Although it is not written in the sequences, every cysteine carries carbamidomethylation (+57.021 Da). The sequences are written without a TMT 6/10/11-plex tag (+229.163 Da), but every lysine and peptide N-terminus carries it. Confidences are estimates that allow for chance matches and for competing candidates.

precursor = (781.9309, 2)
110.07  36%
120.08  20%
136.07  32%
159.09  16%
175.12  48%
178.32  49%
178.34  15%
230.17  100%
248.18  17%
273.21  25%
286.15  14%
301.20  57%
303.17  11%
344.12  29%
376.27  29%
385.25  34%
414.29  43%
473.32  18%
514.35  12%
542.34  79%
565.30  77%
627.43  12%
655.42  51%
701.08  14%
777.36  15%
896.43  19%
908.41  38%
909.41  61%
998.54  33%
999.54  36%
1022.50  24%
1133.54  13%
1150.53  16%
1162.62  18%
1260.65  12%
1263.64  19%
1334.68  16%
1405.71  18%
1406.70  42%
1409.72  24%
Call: ALQLPMDYVQR 99%
Calculated mass: 1561.8489 Da
Error: -1.1 ppm
Matched intensity: 57%
Backbone bonds with an ion: 7 of 10
Protein's organism: Homo sapiens
Precursor neutral mass: 1561.847 Da
Peptide ends: one end was not made by the enzyme
Order not fixed by the main ion series: P5-D7, Y8-V9
Annotation: 136.07 (immonium Y), 175.12 (y1), 230.17 (intact tag), 273.21 (a1), 286.15 (y2-NH3), 301.20 (b1), 303.17 (y2), 344.12 (internal-PMD), 414.29 (b2), 514.35 (a3), 542.34 (b3), 565.30 (y4), 627.43 (a4), 655.42 (b4), 908.41 (y7), 998.54 (b7), 999.54 (b7 13C), 1260.65 (b9)

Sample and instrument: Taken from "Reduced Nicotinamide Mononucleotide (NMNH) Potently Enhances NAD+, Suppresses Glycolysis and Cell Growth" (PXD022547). The biological material was derived from Homo sapiens. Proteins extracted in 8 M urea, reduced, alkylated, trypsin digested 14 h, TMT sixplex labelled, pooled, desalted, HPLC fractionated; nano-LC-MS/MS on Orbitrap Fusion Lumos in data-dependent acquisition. Sample details: material: cultured cells. Enzyme used for proteolysis: trypsin. The measurements used Orbitrap Fusion Lumos as the mass spectrometer and HCD for fragmentation.